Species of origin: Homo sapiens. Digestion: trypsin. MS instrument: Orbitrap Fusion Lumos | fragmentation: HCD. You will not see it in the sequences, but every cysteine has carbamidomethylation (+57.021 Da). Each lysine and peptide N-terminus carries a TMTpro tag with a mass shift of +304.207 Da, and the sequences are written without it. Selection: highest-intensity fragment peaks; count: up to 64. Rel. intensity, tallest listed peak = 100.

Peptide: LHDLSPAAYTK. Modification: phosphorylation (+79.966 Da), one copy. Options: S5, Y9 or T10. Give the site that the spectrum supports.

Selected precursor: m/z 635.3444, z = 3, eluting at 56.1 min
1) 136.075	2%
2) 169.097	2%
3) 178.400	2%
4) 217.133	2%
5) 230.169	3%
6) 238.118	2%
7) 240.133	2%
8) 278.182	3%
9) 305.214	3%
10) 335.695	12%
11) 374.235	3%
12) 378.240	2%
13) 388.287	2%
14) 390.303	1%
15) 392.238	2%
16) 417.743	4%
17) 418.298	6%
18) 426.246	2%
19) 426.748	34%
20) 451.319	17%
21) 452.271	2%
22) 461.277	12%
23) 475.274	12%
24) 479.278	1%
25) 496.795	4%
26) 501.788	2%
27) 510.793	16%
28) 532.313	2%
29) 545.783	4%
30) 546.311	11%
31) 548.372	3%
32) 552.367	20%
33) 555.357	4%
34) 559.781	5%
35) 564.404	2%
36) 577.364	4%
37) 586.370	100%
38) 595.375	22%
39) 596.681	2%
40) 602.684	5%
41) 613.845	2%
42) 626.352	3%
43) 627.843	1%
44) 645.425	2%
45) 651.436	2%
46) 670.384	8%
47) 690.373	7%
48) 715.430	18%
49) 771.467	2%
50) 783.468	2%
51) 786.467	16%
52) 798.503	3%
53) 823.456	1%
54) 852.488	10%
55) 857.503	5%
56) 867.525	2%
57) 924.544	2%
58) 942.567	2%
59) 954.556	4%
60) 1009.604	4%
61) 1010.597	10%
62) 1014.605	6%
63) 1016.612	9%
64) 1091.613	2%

The signal assigned to y3+ at 715.430, y4+ at 786.467 and y5+ at 857.503 is compatible with S5 and not with Y9. Looking at y2+ at 552.367, y3+ at 715.430 and y4+ at 786.467, the match is with S5, not with T10. S5 bears the modification, and the peptide is LHDLS[Phospho]PAAYTK.

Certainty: 99%
Fragment ions:
- 451.32: y1+
- 552.37: y2+
- 715.43: y3+
- 786.47: y4+
- 857.50: y5+
- 954.56: y6+
- 418.30: b1+
- 555.36: b2+
- 278.18: b2++
- 670.38: b3+
- 335.70: b3++
- 783.47: b4+
- 392.24: b4++
- 559.78: b7++
- 626.35: y9-H3PO4++
- 852.49: b5-H3PO4+
- 426.75: b5-H3PO4++
- 475.27: b6-H3PO4++
- 510.79: b7-H3PO4++
- 1091.61: b8-H3PO4+
- 546.31: b8-H3PO4++
- 627.84: b9-H3PO4++
- 390.30: a1+
- 602.68: p-H3PO4+++
- 169.10: internal-PA
- 240.13: internal-PAA
- 136.08: imm(Y)
- 305.21: cleaved tag